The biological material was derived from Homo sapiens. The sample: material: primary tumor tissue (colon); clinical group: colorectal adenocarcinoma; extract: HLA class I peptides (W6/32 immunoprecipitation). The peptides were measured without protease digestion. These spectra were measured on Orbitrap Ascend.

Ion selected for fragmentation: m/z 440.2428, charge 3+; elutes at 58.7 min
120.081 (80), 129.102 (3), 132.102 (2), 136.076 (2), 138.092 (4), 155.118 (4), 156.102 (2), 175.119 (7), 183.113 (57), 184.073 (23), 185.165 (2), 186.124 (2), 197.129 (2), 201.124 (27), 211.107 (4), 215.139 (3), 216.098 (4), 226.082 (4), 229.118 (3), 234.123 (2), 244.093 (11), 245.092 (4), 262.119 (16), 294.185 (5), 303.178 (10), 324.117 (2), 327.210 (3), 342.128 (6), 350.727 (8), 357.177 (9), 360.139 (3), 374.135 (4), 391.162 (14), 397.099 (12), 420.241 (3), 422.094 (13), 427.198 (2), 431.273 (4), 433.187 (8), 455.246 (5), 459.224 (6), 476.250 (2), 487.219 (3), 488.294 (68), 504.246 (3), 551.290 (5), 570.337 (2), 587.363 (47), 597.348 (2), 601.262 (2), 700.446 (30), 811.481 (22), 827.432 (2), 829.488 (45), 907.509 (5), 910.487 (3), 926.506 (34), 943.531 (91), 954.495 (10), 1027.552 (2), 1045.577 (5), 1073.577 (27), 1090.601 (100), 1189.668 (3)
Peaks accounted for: 175.119 [y1 +R]; 303.178 [y2 +Q]; 431.273 [y3 +K]; 488.294 [y4 +G]; 587.363 [y5 +V]; 294.185 [y5++]; 700.446 [y6 +L]; 350.727 [y6++]; 829.488 [y7 +E]; 943.531 [y8 +N]; 1090.601 [y9 +F]; 1189.668 [y10 +V]; 229.118 [b2 +EV]; 570.337 [y5-NH3]; 811.481 [y7-H2O]; 926.506 [y8-NH3]; 1073.577 [y9-NH3]; 211.107 [b2-H2O]; 601.262 [b5-H2O]; 201.124 [a2]; 186.124 [internal GK]; 216.098 [internal NE-CO]; 226.082 [internal NE-H2O]; 234.123 [internal FN-CO]; 244.093 [internal NE]; 262.119 [internal FN]; 357.177 [internal NEL]; 391.162 [internal FNE]; 504.246 [internal FNEL]; 120.081 [immonium F]
Potential peptides:
#1 EVFNELVGKQR (confidence 99%)
Elemental formula: C58H95N17O18; Calculated mass: 1317.7041 Da; Explained intensity: 76%; Cleavages seen: 10 of 10; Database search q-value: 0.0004; From protein: Integrin beta-1 (ITGB1, P05556); Residues: 230-240; Taxon: Homo sapiens; Precursor neutral mass: 1317.707 Da